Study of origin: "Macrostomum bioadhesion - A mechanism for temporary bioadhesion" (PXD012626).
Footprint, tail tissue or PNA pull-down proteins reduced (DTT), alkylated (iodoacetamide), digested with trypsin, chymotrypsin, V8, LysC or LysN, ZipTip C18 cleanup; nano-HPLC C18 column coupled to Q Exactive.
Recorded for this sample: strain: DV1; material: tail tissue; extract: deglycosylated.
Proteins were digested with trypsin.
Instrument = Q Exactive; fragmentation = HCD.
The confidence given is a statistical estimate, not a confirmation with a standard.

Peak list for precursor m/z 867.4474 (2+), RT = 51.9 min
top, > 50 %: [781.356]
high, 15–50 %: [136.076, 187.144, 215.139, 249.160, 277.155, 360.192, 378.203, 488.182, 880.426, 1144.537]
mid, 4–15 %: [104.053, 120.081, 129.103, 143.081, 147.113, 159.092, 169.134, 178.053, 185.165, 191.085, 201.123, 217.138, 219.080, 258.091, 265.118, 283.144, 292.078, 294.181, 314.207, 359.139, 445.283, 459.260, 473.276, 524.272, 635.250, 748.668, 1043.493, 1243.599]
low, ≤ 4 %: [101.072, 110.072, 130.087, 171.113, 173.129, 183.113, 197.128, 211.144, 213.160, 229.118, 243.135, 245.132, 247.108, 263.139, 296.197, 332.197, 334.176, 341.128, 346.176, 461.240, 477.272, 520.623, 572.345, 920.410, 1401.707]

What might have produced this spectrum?
1. LYTLVTYVPC(cam)TEFK [0.99]

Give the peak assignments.
781.36 is y6, 360.19 is b3-H2O, 378.20 is b3, 277.16 is b2, 136.08 is imm(Y), 249.16 is a2, 215.14 is int TL, 1144.54 is y9, 880.43 is y7, 187.14 is int TL-CO, 488.18 is int PC(cam)TE, 120.08 is imm(F), 265.12 is int YT, 1043.49 is y8, 129.10 is y1-H2O, 473.28 is b4-H2O, 314.21 is int TLV, 1243.60 is y10, 169.13 is int VP-CO, 359.14 is int PC(cam)T, 524.27 is y4, 635.25 is int PC(cam)TEF, 258.09 is int PC(cam), 201.12 is int VT, 147.11 is y1, 185.17 is int LV-CO, 294.18 is y2, 197.13 is int VP, 477.27 is int YTLV, 296.20 is int TLV-H2O, 461.24 is int TYVP, 247.11 is int YT-H2O, 130.09 is y1-NH3, 173.13 is int VT-CO, 213.16 is int LV, 183.11 is int VT-H2O, 263.14 is int YV, 572.35 is b5-H2O, 341.13 is int PC(cam)T-H2O

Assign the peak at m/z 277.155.
For m/z 277.155, the assignment is b2: the first 2 residues (LY), charge 1+.

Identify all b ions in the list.
b2 and b3.

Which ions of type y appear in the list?
y1, y2, y4, y6, y7, y8, y9 and y10.